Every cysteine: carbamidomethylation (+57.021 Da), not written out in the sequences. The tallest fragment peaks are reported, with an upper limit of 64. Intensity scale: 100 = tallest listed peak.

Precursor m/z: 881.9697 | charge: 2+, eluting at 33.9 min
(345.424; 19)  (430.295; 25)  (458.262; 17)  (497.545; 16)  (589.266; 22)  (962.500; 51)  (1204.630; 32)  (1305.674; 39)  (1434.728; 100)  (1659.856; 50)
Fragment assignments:
962.500 → y9
1204.630 → y11 +EL
1305.674 → y12 +T
1434.728 → y13 +E
458.262 → b4
Assignment: SKIETELSGICDGILK - 0.90
PTMs: only the fixed ones; Chemical formula: C75H131N19O27S; Cleavages seen: 4 of 15; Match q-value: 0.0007; Precursor neutral mass: 1761.925 Da; Stretches of unproven order: S1-I3, E6-L7, S8-K16

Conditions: Material from Arabidopsis thaliana was analysed. Sample details: material: rosette leaf, StrepTactin affinity eluate. Protein digestion was performed with trypsin. Acquisition instrument: Q Exactive.